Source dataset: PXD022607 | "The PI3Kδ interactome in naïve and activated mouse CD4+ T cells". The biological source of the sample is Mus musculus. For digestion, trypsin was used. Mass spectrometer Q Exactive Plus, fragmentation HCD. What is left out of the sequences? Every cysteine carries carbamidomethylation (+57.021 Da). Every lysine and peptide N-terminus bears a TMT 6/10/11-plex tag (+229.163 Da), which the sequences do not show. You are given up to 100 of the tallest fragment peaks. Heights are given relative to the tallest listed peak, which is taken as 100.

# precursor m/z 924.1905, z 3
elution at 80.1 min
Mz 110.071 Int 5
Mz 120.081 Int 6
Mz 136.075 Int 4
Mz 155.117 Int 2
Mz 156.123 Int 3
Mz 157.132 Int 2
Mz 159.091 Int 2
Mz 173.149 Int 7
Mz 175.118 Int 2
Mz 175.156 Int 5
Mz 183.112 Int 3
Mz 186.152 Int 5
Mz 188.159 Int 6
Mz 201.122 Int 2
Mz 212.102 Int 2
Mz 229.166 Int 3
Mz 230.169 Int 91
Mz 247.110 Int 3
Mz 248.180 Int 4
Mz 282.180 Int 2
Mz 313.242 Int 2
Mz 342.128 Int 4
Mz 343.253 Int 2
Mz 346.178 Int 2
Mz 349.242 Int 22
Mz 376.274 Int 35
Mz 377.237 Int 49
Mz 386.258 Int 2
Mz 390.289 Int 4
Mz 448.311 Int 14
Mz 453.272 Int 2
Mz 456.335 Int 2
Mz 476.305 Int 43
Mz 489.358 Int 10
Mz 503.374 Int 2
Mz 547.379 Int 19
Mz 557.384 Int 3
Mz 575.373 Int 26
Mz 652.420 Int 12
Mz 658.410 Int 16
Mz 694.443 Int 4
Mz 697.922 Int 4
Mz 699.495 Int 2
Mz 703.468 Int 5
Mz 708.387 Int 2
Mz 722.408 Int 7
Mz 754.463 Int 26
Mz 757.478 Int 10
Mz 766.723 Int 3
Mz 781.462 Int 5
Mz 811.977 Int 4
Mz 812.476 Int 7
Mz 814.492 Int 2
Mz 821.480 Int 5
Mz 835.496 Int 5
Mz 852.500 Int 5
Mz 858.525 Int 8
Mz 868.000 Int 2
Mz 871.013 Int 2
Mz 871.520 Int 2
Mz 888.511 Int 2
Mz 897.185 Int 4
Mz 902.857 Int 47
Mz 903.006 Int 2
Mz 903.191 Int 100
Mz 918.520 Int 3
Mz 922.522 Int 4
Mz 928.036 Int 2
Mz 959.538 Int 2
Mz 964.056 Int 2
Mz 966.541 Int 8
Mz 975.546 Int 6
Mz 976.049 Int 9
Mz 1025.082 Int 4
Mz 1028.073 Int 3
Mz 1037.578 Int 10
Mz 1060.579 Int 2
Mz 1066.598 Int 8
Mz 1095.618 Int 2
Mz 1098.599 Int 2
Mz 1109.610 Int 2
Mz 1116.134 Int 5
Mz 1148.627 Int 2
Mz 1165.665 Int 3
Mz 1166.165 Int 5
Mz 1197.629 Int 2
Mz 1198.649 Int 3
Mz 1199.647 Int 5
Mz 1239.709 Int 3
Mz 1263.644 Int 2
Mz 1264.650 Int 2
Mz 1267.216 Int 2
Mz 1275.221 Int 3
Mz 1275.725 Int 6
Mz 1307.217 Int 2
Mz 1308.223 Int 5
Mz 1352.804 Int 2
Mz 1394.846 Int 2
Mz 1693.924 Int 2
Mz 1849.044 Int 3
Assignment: FVVM(+15.99)VTPEDLKANAEYIK (confidence 99%)
PTMs: oxidation on M4; Calculated mass: 2769.5595 Da; Mass error: -3.6 ppm; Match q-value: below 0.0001; Observed mass: 2769.550 Da; Residues the ladder does not order: P7-E8
Peak labels:
120.081	immonium F
136.075	immonium Y
183.112	internal VT-H2O
201.122	internal VT
230.169	tag ion
247.110	internal VM(+15.99)
342.128	internal PED
346.178	internal VVM(+15.99)
349.242	a1+
376.274	y1+
377.237	b1+
448.311	a2+
476.305	b2+
489.358	y2+
547.379	a3+
575.373	b3+
652.420	y3+
658.410	b4-CH4SO+
697.922	y8++
722.408	b4+
754.463	y9++
757.478	b5-CH4SO+
781.462	y4+
811.977	y10++
812.476	y10++ isotope
821.480	b5+
852.500	y5+
858.525	b6-CH4SO+
902.857	parent-CH4SO+++
903.006	b12++
903.191	parent-CH4SO+++ isotope
918.520	parent-NH3+++
922.522	b6+
966.541	y6+
975.546	y13++
976.049	y13++ isotope
1025.082	y14++
1037.578	y7+
1066.598	y15-CH4SO++
1098.599	y15++
1148.627	b8+
1199.647	b9-CH4SO+
1263.644	b9+
1264.650	b9+ isotope
1394.846	y8+
1849.044	y12+